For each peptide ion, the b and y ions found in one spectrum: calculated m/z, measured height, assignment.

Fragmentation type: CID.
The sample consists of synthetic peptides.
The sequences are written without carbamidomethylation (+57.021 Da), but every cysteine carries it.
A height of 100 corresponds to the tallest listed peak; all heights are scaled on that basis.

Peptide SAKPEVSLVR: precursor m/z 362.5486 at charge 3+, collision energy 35
[137.597,1%] y2²⁺
[144.089,1%] b3²⁺
[159.076,10%] b2
[175.119,4%] y1
[192.616,1%] b4²⁺
[194.139,7%] y3²⁺
[237.655,48%] y4²⁺
[257.137,6%] b5²⁺
[274.187,64%] y2
[287.171,12%] b3
[287.190,12%] y5²⁺
[306.671,49%] b6²⁺
[350.187,48%] b7²⁺
[351.711,1%] y6²⁺
[384.224,3%] b4
[387.271,49%] y3
[400.237,3%] y7²⁺
[406.729,7%] b8²⁺
[456.263,7%] b9²⁺
[464.285,60%] y8²⁺
[474.303,100%] y4
[499.803,11%] y9²⁺
[513.267,51%] b5
[573.372,4%] y5
[612.335,34%] b6
[699.367,7%] b7
[702.414,1%] y6
[799.467,1%] y7
[812.451,1%] b8

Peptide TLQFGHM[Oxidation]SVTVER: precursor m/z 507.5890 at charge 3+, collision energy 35
[175.119,3%] y1
[202.119,1%] y3²⁺
[215.139,16%] b2
[252.642,1%] y4²⁺
[302.177,1%] y5²⁺
[304.162,2%] y2
[343.198,4%] b3
[345.693,1%] y6²⁺
[403.230,3%] y3
[416.195,1%] b7²⁺
[419.210,1%] y7²⁺
[459.711,5%] b8²⁺
[487.740,4%] y8²⁺
[490.266,4%] b4
[504.278,3%] y4
[516.251,6%] y9²⁺
[547.287,1%] b5
[559.769,3%] b10²⁺
[589.785,24%] y10²⁺
[603.346,1%] y5
[609.303,1%] b11²⁺
[653.814,100%] y11²⁺
[673.824,1%] b12²⁺
[684.346,1%] b6
[690.378,1%] y6
[710.356,2%] y12²⁺
[831.382,1%] b7
[837.413,1%] y7
[918.414,1%] b8
[1017.482,1%] b9
[1031.494,1%] y9

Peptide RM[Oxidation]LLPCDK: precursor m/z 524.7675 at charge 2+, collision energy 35
[147.113,1%] y1
[260.115,1%] y4²⁺
[262.140,27%] y2
[265.660,1%] b4²⁺
[304.144,2%] b2
[314.186,3%] b5²⁺
[316.657,1%] y5²⁺
[373.199,25%] y6²⁺
[417.228,14%] b3
[422.170,11%] y3
[451.715,5%] b7²⁺
[519.223,100%] y4
[530.312,43%] b4
[627.365,4%] b5
[632.307,9%] y5
[745.391,5%] y6
[787.395,34%] b6
[892.427,7%] y7
[902.422,58%] b7

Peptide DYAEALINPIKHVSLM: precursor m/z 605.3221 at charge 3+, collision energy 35
[263.142,1%] y2
[279.098,27%] b2
[293.655,1%] y5²⁺
[350.135,13%] b3
[350.174,13%] y3
[357.702,1%] y6²⁺
[414.244,1%] y7²⁺
[449.243,1%] y4
[479.177,10%] b4
[550.214,8%] b5
[576.334,16%] y10²⁺
[586.302,1%] y5
[614.832,1%] b11²⁺
[632.876,22%] y11²⁺
[663.298,9%] b6
[668.394,53%] y12²⁺
[683.362,1%] b12²⁺
[714.397,1%] y6
[732.896,62%] b13²⁺
[732.916,62%] y13²⁺
[768.434,100%] y14²⁺
[776.383,8%] b7
[776.412,8%] b14²⁺
[827.481,1%] y7
[832.954,17%] b15²⁺
[849.966,1%] y15²⁺
[890.425,2%] b8
[924.534,3%] y8
[987.478,1%] b9
[1038.576,1%] y9
[1100.562,1%] b10
[1151.661,1%] y10
[1228.657,1%] b11
[1264.745,1%] y11

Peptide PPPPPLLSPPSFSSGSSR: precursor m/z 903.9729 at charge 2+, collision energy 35
[292.166,1%] b3
[349.183,1%] y3
[389.218,1%] b4
[406.204,1%] y4
[456.215,1%] y9²⁺
[486.271,1%] b5
[493.237,1%] y5
[504.741,1%] y10²⁺
[548.257,1%] y11²⁺
[580.269,1%] y6
[599.355,1%] b6
[604.799,1%] y12²⁺
[661.341,1%] y13²⁺
[709.867,4%] y14²⁺
[712.439,1%] b7
[727.337,1%] y7
[758.394,17%] y15²⁺
[799.471,1%] b8
[806.920,100%] y16²⁺
[814.369,1%] y8
[855.446,22%] y17²⁺
[896.524,1%] b9
[911.422,1%] y9
[993.577,1%] b10
[1008.474,9%] y10
[1080.609,1%] b11
[1095.506,7%] y11
[1208.591,2%] y12
[1227.677,1%] b12
[1314.709,1%] b13
[1321.675,1%] y13
[1401.741,1%] b14
[1418.727,4%] y14
[1458.763,1%] b15
[1515.780,2%] y15
[1545.795,1%] b16
[1612.833,4%] y16
[1632.827,1%] b17
[1709.886,1%] y17

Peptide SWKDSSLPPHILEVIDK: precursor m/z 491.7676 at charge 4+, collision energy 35
[147.113,1%] y1
[188.116,1%] y3²⁺
[259.124,1%] b4²⁺
[262.140,2%] y2
[274.119,2%] b2
[302.171,1%] y5²⁺
[302.640,1%] b5²⁺
[322.859,1%] y8³⁺
[346.156,2%] b6²⁺
[355.210,1%] y9³⁺
[358.713,1%] y6²⁺
[375.224,1%] y3
[387.561,15%] y10³⁺
[402.698,12%] b7²⁺
[415.255,1%] y7²⁺
[416.884,2%] b11³⁺
[425.255,4%] y11³⁺
[451.224,1%] b8²⁺
[454.579,1%] b12³⁺
[474.292,8%] y4
[483.277,11%] y13³⁺
[483.785,11%] y8²⁺
[497.593,1%] b13³⁺
[499.751,1%] b9²⁺
[517.241,1%] b4
[530.616,1%] b14³⁺
[532.311,6%] y9²⁺
[564.317,7%] y15³⁺
[568.310,4%] b15³⁺
[580.837,100%] y10²⁺
[603.335,2%] y5
[604.273,1%] b5
[606.653,1%] b16³⁺
[624.822,1%] b11²⁺
[626.344,3%] y16³⁺
[637.379,8%] y11²⁺
[680.895,45%] y12²⁺
[681.364,8%] b12²⁺
[691.305,7%] b6
[716.419,1%] y6
[724.411,1%] y13²⁺
[745.886,1%] b13²⁺
[781.925,1%] y14²⁺
[795.420,1%] b14²⁺
[804.389,3%] b7
[829.503,1%] y7
[851.962,1%] b15²⁺
[901.441,1%] b8
[966.562,1%] y8
[998.494,1%] b9
[1063.615,1%] y9

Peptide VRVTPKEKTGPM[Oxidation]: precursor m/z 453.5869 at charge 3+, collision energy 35
[166.053,11%] y1
[178.126,1%] b3²⁺
[228.650,5%] b4²⁺
[256.177,7%] b2
[263.106,22%] y2
[277.176,1%] b5²⁺
[320.127,9%] y3
[341.224,8%] b6²⁺
[355.245,34%] b3
[403.707,18%] y7²⁺
[405.745,22%] b7²⁺
[421.175,100%] y4
[456.293,18%] b4
[469.793,14%] b8²⁺
[502.758,21%] y9²⁺
[520.317,10%] b9²⁺
[548.827,58%] b10²⁺
[549.270,58%] y5
[552.292,6%] y10²⁺
[553.346,5%] b5
[597.354,31%] b11²⁺
[630.342,5%] y11²⁺
[678.313,92%] y6
[681.441,24%] b6
[806.408,14%] y7
[810.483,5%] b7
[903.460,3%] y8
[938.578,1%] b8
[1004.508,1%] y9

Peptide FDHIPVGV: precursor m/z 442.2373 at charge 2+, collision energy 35
[175.108,43%] y2
[257.126,1%] b4²⁺
[263.103,1%] b2
[274.176,2%] y3
[305.653,1%] b5²⁺
[311.190,1%] y6²⁺
[355.187,4%] b6²⁺
[371.229,32%] y4
[383.698,21%] b7²⁺
[400.162,7%] b3
[484.313,3%] y5
[513.246,38%] b4
[610.298,4%] b5
[621.372,1%] y6
[709.367,100%] b6
[736.399,1%] y7
[766.388,30%] b7

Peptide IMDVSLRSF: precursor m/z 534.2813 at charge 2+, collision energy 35
[166.086,16%] y1
[245.132,22%] b2
[253.118,16%] y2
[305.171,1%] y5²⁺
[360.159,21%] b3
[408.226,2%] b7²⁺
[409.219,16%] y3
[412.219,2%] y7²⁺
[451.742,54%] b8²⁺
[459.227,24%] b4
[477.739,7%] y8²⁺
[522.303,27%] y4
[546.259,5%] b5
[609.336,59%] y5
[659.343,7%] b6
[708.404,20%] y6
[815.444,24%] b7
[823.431,100%] y7
[902.476,22%] b8
[954.471,7%] y8

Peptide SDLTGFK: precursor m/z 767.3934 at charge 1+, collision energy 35
[294.181,9%] y2
[316.150,3%] b3
[351.203,28%] y3
[417.198,6%] b4
[452.250,28%] y4
[474.219,7%] b5
[565.334,100%] y5
[621.288,17%] b6
[680.361,3%] y6

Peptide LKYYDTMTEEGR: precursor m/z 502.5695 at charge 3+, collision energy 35
[175.119,1%] y1
[181.095,1%] y3²⁺
[203.128,2%] b3²⁺
[232.140,9%] y2
[242.186,12%] b2
[245.616,2%] y4²⁺
[296.140,37%] y5²⁺
[342.174,1%] b5²⁺
[361.183,38%] y3
[361.661,38%] y6²⁺
[392.697,7%] b6²⁺
[405.250,2%] b3
[412.184,6%] y7²⁺
[458.218,44%] b7²⁺
[469.698,4%] y8²⁺
[490.226,100%] y4
[508.742,1%] b8²⁺
[551.229,1%] y9²⁺
[568.313,6%] b4
[573.263,16%] b9²⁺
[591.273,81%] y5
[632.761,15%] y10²⁺
[637.784,8%] b10²⁺
[666.295,1%] b11²⁺
[683.340,14%] b5
[696.809,2%] y11²⁺
[722.314,5%] y6
[784.388,17%] b6
[915.428,19%] b7
[938.388,1%] y8
[1016.476,2%] b8
[1145.518,1%] b9

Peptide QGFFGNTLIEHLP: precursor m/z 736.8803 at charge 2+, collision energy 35
[229.155,1%] y2
[333.156,9%] b3
[361.216,1%] y6²⁺
[366.214,5%] y3
[468.761,1%] y8²⁺
[480.224,3%] b4
[495.256,13%] y4
[497.272,1%] y9²⁺
[537.246,1%] b5
[570.806,4%] y10²⁺
[608.340,23%] y5
[622.807,25%] b11²⁺
[644.340,5%] y11²⁺
[651.289,2%] b6
[672.851,1%] y12²⁺
[679.349,100%] b12²⁺
[721.424,9%] y6
[752.336,1%] b7
[822.472,9%] y7
[865.420,3%] b8
[936.515,7%] y8
[978.504,4%] b9
[993.536,24%] y9
[1107.547,3%] b10
[1140.605,16%] y10
[1244.606,4%] b11
[1287.673,3%] y11
[1344.695,1%] y12
[1357.690,2%] b12

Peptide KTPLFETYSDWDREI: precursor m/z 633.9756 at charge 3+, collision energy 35
[209.126,1%] y3²⁺
[230.150,1%] b2
[261.145,1%] y2
[294.181,1%] b5²⁺
[327.203,1%] b3
[359.680,5%] y5²⁺
[409.226,2%] b7²⁺
[417.193,10%] y6²⁺
[417.246,10%] y3
[440.287,2%] b4
[460.709,9%] y7²⁺
[490.758,6%] b8²⁺
[532.273,19%] y4
[534.274,9%] b9²⁺
[542.241,6%] y8²⁺
[587.355,7%] b5
[591.787,21%] b10²⁺
[592.765,5%] y9²⁺
[657.286,7%] y10²⁺
[684.827,16%] b11²⁺
[716.398,4%] b6
[718.352,15%] y5
[730.820,3%] y11²⁺
[742.341,9%] b12²⁺
[787.362,1%] y12²⁺
[817.445,5%] b7
[820.391,23%] b13²⁺
[833.379,10%] y6
[835.888,7%] y13²⁺
[884.912,100%] b14²⁺
[886.412,16%] y14²⁺
[920.411,13%] y7
[980.509,6%] b8
[1067.541,2%] b9
[1083.474,1%] y8
[1182.568,3%] b10
[1184.522,1%] y9
[1313.564,1%] y10
[1483.674,1%] b12